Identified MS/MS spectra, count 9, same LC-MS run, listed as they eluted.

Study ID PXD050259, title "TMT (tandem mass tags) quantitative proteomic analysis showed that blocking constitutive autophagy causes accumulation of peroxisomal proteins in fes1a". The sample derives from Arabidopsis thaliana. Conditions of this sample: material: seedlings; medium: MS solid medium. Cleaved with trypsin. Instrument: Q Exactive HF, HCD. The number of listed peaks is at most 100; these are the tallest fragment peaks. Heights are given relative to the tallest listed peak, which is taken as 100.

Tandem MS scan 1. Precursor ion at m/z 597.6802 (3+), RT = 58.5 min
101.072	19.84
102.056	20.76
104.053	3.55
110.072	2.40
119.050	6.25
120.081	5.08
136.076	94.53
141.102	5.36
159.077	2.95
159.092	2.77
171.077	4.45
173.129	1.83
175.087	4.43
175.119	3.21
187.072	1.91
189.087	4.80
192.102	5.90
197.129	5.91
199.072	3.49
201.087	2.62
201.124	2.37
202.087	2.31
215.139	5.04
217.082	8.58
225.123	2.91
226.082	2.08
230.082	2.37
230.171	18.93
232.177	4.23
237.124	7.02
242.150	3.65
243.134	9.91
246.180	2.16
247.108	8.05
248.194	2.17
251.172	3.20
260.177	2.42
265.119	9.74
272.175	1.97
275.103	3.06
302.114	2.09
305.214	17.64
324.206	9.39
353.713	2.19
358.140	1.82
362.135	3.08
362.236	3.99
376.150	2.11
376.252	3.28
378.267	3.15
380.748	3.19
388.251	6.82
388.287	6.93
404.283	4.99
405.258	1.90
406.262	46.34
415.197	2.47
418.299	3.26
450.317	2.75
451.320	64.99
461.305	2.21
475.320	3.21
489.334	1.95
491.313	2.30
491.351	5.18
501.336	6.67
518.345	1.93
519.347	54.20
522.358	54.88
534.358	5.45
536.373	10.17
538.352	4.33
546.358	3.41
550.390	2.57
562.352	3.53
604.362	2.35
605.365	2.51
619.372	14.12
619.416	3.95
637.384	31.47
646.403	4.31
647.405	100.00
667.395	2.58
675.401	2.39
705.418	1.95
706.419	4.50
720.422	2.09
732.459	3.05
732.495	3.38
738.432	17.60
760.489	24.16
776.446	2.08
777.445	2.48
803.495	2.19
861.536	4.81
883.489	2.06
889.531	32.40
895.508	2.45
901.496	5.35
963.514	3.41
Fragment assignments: 647.41 b3; 136.08 imm(Y); 451.32 y1; 522.36 y2; 519.35 b2; 406.26 b1; 889.53 b5; 637.38 y3; 760.49 b4; 102.06 imm(E); 101.07 imm(Q); 305.21 cleaved tag; 738.43 y4; 619.37 y3-H2O; 243.13 int(LE); 265.12 int(YT); 217.08 int(TD); 247.11 int(YT-H2O); 237.12 int(YT-CO); 501.34 b2-H2O; 901.50 y5; 491.35 a2; 215.14 int(LE-CO); 861.54 a5; 189.09 int(TD-CO); 619.42 a3; 242.15 int(IQ); 199.07 int(TD-H2O); 732.50 a4; 378.27 a1; 159.08 int(DA-CO); 225.12 int(LE-H2O); 895.51 p²⁺; 720.42 y4-H2O; 883.49 y5-H2O; 187.07 int(DA)
Possible peptides:
1) [TMTpro]-TIQLEYTDAK[TMTpro] picked at isotope +1 (0.99)
Intensity explained: 75%; Cleavages seen: 9 of 9; Measured neutral mass: 1790.019 Da (M+1 peak); Stretches of unproven order: none

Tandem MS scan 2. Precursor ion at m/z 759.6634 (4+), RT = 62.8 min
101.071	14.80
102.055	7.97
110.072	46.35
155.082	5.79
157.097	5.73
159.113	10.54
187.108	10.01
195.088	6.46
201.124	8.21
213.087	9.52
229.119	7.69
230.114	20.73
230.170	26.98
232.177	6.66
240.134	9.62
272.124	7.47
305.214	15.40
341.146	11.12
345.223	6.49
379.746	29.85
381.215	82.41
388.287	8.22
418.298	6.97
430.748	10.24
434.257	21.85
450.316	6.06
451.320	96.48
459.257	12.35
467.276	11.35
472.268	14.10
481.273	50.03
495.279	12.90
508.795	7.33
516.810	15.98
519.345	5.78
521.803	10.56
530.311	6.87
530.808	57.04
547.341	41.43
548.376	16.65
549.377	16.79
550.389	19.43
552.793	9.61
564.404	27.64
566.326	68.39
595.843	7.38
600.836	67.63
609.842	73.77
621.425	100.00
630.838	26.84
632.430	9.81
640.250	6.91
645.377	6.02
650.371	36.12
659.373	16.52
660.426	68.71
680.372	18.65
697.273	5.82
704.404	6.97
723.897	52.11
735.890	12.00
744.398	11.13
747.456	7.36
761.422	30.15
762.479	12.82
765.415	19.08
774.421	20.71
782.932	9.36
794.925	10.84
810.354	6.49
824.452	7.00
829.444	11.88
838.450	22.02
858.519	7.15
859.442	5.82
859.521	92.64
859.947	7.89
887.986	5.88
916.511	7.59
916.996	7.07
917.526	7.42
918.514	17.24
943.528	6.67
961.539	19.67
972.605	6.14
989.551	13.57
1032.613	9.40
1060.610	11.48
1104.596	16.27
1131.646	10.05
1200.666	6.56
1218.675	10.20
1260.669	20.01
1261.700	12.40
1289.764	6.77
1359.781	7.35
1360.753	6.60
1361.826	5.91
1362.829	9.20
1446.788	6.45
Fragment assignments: 621.43 y3; 451.32 y1; 381.22 b5²⁺; 609.84 b10²⁺; 566.33 b9²⁺; 600.84 b10-H2O²⁺; 530.81 b8²⁺; 723.90 b12²⁺; 481.27 b7²⁺; 110.07 imm(H); 650.37 b11-H2O²⁺; 761.42 b5; 379.75 y4²⁺; 564.40 y2; 630.84 y9²⁺; 838.45 b14²⁺; 230.11 int(TQ); 774.42 b13²⁺; 1260.67 y9; 961.54 b7; 765.42 b13-H2O²⁺; 680.37 y10²⁺; 918.51 y5; 659.37 b11²⁺; 305.21 cleaved tag; 101.07 imm(Q); 472.27 b7-H2O²⁺; 989.55 y6; 495.28 y6²⁺; 735.89 y11-NH3²⁺; 829.44 b14-H2O²⁺; 1060.61 b8; 744.40 y11²⁺; 794.93 y12²⁺; 521.80 b8-H2O²⁺; 159.11 int(SV-CO); 430.75 b6²⁺; 1218.68 b10; 1131.65 b9; 187.11 int(SV); 552.79 y7²⁺; 1032.61 a8; 201.12 int(VT); 102.06 imm(E); 859.95 y13²⁺ iso1; 229.12 int(VE); 272.12 int(GVD); 943.53 b7-H2O; 1200.67 b10-H2O; 195.09 int(HG); 1446.79 b12; 887.99 b15²⁺; 859.44 y13²⁺; 157.10 int(VG)
Possible peptides:
1) [TMTpro]-RGGADVTVASVETQVGVDAC[Carbamidomethyl]HGIK[TMTpro] picked at isotope +1 (0.99)
Intensity explained: 68%; Cleavages seen: 18 of 23; Source protein: Protein DJ-1 homolog A (DJ1A, Q9FPF0); Position in protein: 30-53; Species: Arabidopsis thaliana; Measured neutral mass: 3034.624 Da (M+1 peak); Stretches of unproven order: R1-D5, G16-V17

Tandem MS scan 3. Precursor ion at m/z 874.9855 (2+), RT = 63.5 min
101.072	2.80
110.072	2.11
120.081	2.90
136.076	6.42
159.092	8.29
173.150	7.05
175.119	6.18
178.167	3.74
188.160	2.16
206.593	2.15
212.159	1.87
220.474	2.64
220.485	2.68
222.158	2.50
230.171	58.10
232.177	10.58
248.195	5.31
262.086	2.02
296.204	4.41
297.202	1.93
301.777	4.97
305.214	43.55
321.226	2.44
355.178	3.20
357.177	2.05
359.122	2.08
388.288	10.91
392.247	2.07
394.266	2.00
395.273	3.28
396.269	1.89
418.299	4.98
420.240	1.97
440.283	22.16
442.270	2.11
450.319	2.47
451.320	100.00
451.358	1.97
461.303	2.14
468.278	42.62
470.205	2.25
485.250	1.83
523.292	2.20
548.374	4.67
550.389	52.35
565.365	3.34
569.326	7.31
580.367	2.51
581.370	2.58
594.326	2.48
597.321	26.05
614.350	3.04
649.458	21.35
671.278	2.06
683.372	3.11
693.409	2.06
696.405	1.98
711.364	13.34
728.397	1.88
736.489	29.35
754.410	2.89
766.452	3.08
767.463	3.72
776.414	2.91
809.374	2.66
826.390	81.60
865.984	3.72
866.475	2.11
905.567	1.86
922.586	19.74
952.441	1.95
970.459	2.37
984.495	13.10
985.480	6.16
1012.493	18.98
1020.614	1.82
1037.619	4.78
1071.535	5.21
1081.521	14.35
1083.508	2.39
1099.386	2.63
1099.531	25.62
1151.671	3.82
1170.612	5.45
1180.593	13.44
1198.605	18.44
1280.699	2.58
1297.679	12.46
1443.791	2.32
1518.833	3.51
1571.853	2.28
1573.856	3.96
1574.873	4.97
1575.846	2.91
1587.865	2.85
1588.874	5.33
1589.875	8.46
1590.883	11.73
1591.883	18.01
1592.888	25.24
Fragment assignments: 451.32 y1; 826.39 b4; 550.39 y2; 305.21 cleaved tag; 468.28 b1; 736.49 y4; 597.32 b2; 440.28 a1; 649.46 y3; 711.36 b3; 159.09 imm(W); 569.33 a2; 136.08 imm(Y); 683.37 a3; 359.12 int(END)
Possible peptides:
1) [TMTpro]-YENDWSVVK[TMTpro] picked at isotope +1 (0.99)
Intensity explained: 48%; Cleavages seen: 8 of 8; Measured neutral mass: 1747.956 Da (M+1 peak); Stretches of unproven order: none

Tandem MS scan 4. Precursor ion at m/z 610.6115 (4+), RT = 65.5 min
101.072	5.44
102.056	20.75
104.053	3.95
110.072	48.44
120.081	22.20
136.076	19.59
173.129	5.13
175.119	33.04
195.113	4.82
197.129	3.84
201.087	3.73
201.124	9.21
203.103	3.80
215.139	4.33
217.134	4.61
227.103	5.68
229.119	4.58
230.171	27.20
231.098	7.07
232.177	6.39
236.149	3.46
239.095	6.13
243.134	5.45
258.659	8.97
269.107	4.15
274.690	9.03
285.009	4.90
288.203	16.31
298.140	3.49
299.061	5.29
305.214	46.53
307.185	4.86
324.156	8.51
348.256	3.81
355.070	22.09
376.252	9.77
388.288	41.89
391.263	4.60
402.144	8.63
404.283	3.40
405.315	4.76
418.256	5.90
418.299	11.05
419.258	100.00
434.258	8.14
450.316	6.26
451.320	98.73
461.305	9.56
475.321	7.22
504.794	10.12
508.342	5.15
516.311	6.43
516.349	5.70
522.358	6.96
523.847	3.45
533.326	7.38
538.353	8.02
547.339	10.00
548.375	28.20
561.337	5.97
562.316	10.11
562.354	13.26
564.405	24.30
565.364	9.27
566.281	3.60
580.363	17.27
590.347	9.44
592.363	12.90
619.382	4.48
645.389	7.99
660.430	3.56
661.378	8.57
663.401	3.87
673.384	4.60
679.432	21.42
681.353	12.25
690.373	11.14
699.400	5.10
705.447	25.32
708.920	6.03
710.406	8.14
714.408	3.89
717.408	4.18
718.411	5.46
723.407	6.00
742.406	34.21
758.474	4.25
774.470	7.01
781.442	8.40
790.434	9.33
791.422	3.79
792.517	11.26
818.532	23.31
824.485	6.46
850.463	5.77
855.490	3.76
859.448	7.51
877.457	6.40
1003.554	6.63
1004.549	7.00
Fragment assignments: 419.26 b1; 451.32 y1; 305.21 cleaved tag; 742.41 b4; 564.41 y2; 679.43 y3; 102.06 imm(E); 792.52 y4; 324.16 int(PPE); 645.39 int(EK[TMTpro]T-H2O); 516.31 b2; 708.92 b7²⁺; 391.26 a1; 714.41 a4; 663.40 int(EK[TMTpro]T); 855.49 b5; 566.28 int(PPELE)
Possible peptides:
1) [TMTpro]-NPPELEK[TMTpro]TELDLK[TMTpro] picked at isotope +1 (0.99)
Intensity explained: 34%; Cleavages seen: 9 of 12; Measured neutral mass: 2438.417 Da (M+1 peak); Stretches of unproven order: P3-E4, E6-K7, T8-E9

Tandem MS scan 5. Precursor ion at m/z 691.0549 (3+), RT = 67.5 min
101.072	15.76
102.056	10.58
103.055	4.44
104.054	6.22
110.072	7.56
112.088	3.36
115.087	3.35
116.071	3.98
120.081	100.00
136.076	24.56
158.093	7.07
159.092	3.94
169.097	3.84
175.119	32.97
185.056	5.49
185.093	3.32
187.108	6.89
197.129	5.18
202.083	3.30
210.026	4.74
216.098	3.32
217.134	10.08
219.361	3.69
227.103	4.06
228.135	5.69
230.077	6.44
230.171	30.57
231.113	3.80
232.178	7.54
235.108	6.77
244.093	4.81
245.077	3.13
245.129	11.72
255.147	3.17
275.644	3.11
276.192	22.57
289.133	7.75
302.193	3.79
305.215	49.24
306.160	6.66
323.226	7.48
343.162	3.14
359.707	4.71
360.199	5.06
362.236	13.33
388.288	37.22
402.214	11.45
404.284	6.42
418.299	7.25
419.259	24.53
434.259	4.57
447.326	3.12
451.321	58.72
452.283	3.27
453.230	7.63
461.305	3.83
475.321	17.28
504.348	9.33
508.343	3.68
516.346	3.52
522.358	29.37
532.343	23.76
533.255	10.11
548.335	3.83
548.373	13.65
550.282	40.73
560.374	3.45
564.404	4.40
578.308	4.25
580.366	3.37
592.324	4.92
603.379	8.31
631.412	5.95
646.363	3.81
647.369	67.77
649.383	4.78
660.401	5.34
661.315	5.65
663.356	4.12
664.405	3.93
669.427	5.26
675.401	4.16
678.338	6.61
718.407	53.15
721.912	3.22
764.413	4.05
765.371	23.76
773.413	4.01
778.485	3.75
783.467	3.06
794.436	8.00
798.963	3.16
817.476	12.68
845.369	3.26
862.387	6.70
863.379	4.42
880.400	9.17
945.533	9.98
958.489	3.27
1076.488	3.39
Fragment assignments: 120.08 imm(F); 451.32 y1; 718.41 b4; 305.22 cleaved tag; 522.36 y2; 475.32 b2; 101.07 imm(Q); 362.24 b1; 817.48 b5; 945.53 b6; 504.35 y2-H2O; 603.38 b3; 669.43 y3; 343.16 int(QDV); 447.33 a2; 783.47 y4
Possible peptides:
1) [TMTpro]-GLQDVQINDNFAK[TMTpro] picked at isotope +1 (0.95)
Intensity explained: 35%; Cleavages seen: 10 of 12; Measured neutral mass: 2070.143 Da (M+1 peak); Stretches of unproven order: I7-D9

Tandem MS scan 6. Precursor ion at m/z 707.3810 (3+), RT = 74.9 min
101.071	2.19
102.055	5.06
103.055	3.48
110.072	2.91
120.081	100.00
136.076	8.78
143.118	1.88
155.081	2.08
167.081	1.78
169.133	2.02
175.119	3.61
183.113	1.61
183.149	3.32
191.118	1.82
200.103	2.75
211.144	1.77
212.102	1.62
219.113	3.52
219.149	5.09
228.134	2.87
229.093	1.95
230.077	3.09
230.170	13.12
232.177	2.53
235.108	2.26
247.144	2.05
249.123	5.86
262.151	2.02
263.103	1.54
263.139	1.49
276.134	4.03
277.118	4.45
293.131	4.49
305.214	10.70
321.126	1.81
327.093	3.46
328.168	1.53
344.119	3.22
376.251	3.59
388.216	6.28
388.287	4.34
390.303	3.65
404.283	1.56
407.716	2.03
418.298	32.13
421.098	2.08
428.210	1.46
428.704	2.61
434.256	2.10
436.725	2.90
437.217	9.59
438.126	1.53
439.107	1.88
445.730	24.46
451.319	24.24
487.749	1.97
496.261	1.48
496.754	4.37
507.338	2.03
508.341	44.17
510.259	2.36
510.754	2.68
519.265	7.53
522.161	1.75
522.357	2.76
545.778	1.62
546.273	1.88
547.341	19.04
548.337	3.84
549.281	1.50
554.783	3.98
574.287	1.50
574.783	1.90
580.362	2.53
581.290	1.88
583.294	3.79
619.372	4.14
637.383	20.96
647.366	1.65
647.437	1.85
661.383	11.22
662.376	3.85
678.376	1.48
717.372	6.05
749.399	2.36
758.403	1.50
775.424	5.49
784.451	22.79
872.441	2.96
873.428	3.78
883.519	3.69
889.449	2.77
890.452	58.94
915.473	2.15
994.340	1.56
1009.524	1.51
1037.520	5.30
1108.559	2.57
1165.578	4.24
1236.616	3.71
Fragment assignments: 120.08 imm(F); 890.45 b5; 508.34 y2; 418.30 b1; 451.32 y1; 784.45 y4; 637.38 y3; 547.34 b2; 661.38 b3; 305.21 cleaved tag; 249.12 int(FE-CO); 775.42 b4; 1037.52 b6; 219.15 int(VF-CO); 102.06 imm(E); 277.12 int(FE); 1165.58 b8; 619.37 y3-H2O; 276.13 int(FAG); 873.43 b5-NH3; 1236.62 b9; 883.52 y5; 390.30 a1; 219.11 int(FA); 344.12 int(NND); 230.08 int(ND); 872.44 b5-H2O; 228.13 int(GAV); 200.10 int(AGA); 1108.56 b7; 235.11 int(DF-CO); 247.14 int(VF); 229.09 int(NN); 191.12 int(FA-CO); 263.10 int(DF); 1009.52 a6; 758.40 b4-NH3
Possible peptides:
1) [TMTpro]-LENNDFAGAVFEGK[TMTpro] picked at isotope +1 (0.99)
Intensity explained: 68%; Cleavages seen: 13 of 13; Measured neutral mass: 2119.121 Da (M+1 peak); Stretches of unproven order: none

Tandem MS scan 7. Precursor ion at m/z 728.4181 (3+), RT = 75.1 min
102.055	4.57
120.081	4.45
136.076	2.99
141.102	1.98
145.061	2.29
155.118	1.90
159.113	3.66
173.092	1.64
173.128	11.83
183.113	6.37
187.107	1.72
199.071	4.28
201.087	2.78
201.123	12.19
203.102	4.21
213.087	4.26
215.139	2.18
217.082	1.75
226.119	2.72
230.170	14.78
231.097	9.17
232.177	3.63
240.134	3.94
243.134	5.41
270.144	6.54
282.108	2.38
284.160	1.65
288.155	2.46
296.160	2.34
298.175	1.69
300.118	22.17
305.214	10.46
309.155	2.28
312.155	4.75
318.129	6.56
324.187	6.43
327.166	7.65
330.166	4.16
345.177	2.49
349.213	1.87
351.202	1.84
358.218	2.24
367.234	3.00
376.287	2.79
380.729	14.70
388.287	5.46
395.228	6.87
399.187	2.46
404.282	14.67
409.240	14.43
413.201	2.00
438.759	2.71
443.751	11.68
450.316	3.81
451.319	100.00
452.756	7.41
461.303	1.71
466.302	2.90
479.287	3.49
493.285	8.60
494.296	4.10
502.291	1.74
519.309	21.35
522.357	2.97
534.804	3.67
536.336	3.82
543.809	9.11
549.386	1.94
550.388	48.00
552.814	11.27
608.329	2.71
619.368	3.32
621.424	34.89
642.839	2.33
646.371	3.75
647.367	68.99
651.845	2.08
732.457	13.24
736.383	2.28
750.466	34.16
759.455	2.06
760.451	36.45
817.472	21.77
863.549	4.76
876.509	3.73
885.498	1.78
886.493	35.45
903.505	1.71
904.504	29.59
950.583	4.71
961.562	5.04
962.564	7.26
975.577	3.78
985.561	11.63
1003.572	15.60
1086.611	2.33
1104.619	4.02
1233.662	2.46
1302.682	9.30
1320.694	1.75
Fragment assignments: 451.32 y1; 647.37 b3; 550.39 y2; 760.45 b4; 886.49 b6-H2O; 621.42 y3; 750.47 y4; 904.50 b6; 300.12 int(TES-H2O); 817.47 b5; 519.31 b2; 1003.57 b7; 404.28 b1; 732.46 y4-H2O; 201.12 int(VT); 173.13 int(VT-CO); 985.56 b7-H2O; 305.21 cleaved tag; 1302.68 b10-H2O; 231.10 int(TE); 318.13 int(TES); 270.14 int(SVT-H2O); 183.11 int(VT-H2O); 243.13 int(IE); 863.55 y5; 312.16 int(VTE-H2O); 950.58 y6; 102.06 imm(E); 199.07 int(ES-H2O); 213.09 int(TE-H2O); 203.10 int(TE-CO); 330.17 int(VTE); 1104.62 b8; 975.58 a7; 876.51 a6; 159.11 int(SV-CO); 619.37 a3; 376.29 a1; 201.09 int(EA); 345.18 int(GSVT); 288.16 int(SVT); 1233.66 b9; 1086.61 b8-H2O; 145.06 int(GS); 215.14 int(IE-CO); 1320.69 b10; 217.08 int(ES); 187.11 int(SV); 173.09 int(EA-CO)
Possible peptides:
1) [TMTpro]-VN[Deamidated]QIGSVTESIEAVK[TMTpro] (0.99)
Intensity explained: 75%; Cleavages seen: 14 of 14; Measured neutral mass: 2182.232 Da; Stretches of unproven order: none

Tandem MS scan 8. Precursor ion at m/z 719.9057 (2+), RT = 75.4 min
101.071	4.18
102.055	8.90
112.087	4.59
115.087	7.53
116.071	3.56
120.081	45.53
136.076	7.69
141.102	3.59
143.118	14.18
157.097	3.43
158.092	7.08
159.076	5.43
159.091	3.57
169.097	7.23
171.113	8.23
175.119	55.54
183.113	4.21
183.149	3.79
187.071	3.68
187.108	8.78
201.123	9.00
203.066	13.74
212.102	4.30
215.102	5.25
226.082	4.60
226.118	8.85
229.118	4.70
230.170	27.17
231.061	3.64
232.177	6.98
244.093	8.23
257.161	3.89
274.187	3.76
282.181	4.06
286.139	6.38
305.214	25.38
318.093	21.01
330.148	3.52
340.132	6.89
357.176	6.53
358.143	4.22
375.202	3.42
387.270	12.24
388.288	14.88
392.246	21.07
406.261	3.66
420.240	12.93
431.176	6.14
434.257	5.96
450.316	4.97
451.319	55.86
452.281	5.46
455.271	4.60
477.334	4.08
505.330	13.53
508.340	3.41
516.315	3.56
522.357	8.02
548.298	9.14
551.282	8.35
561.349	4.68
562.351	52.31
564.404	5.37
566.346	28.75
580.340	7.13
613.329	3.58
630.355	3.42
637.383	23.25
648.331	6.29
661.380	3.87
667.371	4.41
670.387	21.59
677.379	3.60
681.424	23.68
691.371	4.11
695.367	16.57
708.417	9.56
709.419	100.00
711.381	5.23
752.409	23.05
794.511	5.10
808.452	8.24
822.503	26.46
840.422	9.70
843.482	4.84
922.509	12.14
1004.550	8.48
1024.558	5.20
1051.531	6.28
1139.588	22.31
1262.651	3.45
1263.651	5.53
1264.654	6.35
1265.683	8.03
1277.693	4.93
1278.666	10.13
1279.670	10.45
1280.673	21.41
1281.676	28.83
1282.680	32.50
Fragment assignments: 175.12 y1; 120.08 imm(F); 305.21 cleaved tag; 695.37 b3; 387.27 y3; 548.30 b2; 102.06 imm(E); 1004.55 y8; 808.45 b4; 158.09 y1-NH3; 1051.53 b6; 434.26 b1; 112.09 imm(R-NH3); 667.37 a3; 257.16 y2-NH3; 274.19 y2; 406.26 a1; 613.33 y5-NH3; 516.32 y4; 630.36 y5
Possible peptides:
1) [TMTpro]-ENFINELVR picked at isotope +1 (0.99)
Intensity explained: 20%; Cleavages seen: 8 of 8; Measured neutral mass: 1437.797 Da (M+1 peak); Stretches of unproven order: none

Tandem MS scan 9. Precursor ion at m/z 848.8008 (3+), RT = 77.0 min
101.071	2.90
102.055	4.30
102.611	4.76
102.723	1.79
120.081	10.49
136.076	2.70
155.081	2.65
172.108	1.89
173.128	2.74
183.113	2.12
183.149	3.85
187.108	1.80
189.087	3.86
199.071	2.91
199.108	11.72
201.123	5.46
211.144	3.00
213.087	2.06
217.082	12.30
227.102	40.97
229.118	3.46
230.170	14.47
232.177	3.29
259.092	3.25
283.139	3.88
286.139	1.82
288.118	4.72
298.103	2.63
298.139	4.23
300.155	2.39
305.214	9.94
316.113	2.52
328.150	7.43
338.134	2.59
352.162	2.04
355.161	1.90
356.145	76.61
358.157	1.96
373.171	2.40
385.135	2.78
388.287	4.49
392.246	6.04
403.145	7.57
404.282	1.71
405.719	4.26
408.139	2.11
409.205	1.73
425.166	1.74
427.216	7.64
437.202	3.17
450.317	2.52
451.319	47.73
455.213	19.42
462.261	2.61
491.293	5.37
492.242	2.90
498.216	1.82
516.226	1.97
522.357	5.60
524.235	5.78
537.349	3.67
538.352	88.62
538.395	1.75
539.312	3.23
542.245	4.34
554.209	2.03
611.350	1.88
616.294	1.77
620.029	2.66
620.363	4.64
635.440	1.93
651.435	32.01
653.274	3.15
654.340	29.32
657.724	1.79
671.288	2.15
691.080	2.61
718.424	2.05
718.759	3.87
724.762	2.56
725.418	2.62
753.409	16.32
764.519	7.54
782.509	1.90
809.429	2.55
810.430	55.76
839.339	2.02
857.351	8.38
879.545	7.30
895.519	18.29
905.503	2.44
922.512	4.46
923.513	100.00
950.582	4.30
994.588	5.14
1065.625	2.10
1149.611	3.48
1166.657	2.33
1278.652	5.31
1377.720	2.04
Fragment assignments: 923.51 b6; 538.35 y2; 356.15 int(PEE); 810.43 b5; 451.32 y1; 227.10 int(PE); 651.44 y3; 654.34 b3; 455.21 int(PEEV); 895.52 a6; 753.41 b4; 217.08 int(SE); 199.11 int(PE-CO); 120.08 imm(F); 305.21 cleaved tag; 403.15 int(SEAD); 764.52 y4; 879.55 y5; 392.25 b1; 201.12 int(IS); 1278.65 b9; 288.12 int(SEA); 542.25 int(PEEVS); 950.58 y6; 102.06 imm(E); 189.09 int(SE-CO); 183.15 int(LP-CO); 1149.61 b8; 229.12 int(EV); 259.09 int(EE); 539.31 b2; 211.14 int(LP); 199.07 int(SE-H2O); 173.13 int(IS-CO); 298.10 int(EAD-H2O); 725.42 a4; 338.13 int(PEE-H2O); 316.11 int(EAD); 905.50 b6-H2O; 300.16 int(ADL); 1166.66 y8; 671.29 int(PEEVSE); 183.11 int(IS-H2O); 1377.72 b10; 358.16 int(EEV); 187.11 int(VS)
Possible peptides:
1) [TMTpro]-SFDVGLPEEVSEADLISK[TMTpro] picked at isotope +1 (0.99)
Intensity explained: 79%; Cleavages seen: 15 of 17; Measured neutral mass: 2543.381 Da (M+1 peak); Stretches of unproven order: P7-E8, S11-E12